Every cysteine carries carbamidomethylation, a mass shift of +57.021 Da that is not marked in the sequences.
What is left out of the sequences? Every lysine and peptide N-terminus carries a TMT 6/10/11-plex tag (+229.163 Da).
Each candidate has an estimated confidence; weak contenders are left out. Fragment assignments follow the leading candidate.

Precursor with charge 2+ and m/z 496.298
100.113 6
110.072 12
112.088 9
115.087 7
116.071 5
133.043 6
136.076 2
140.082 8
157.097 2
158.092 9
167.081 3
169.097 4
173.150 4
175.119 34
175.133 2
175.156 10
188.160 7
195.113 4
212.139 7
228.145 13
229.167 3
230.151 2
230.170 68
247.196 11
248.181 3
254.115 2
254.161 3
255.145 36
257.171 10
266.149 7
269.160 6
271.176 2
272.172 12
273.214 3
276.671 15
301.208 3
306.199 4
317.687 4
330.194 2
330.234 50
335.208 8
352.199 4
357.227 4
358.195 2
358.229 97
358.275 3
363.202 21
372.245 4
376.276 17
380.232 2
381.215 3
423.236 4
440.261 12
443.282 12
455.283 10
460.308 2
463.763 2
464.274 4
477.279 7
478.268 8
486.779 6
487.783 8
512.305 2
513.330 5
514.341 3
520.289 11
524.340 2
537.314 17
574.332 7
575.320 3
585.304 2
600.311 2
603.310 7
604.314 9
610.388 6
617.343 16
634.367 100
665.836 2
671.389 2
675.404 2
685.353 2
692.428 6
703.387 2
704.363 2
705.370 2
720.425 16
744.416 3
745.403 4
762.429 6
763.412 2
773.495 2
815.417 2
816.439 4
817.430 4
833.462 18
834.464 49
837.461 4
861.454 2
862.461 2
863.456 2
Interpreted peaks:
mz,ion
634.367,y6
358.229,b1
230.170,tag ion
330.234,a1
255.145,y2-NH3
175.119,y1
363.202,internal PPPA
537.314,y5
720.425,b5
617.343,y6-NH3
440.261,y4
272.172,y2
520.289,y5-NH3
455.283,b2
158.092,y1-NH3
112.088,imm(R-NH3)
487.783,precursor-NH3^2
266.149,internal PPA
269.160,y5^2
692.428,a5
195.113,internal PP
317.687,y6^2
423.236,y4-NH3
169.097,internal PA
254.161,y2-H2O
524.340,a3
Candidate: QPPPAPR
Confidence: high, 85%
Also possible: none
Mods: only the fixed ones; Calculated mass: 990.5814 Da; Explained intensity: 58%; Backbone bonds with an ion: 5 of 6; Observed mass: 990.581 Da

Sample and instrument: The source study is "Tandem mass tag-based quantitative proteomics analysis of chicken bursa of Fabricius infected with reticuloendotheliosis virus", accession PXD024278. This one is from Gallus gallus. Conditions of this sample: strain: specific-pathogen-free chicken; material: bursa of Fabricius; fraction: 5. Protease: trypsin. Fragmentation: HCD; instrument: Q Exactive Plus.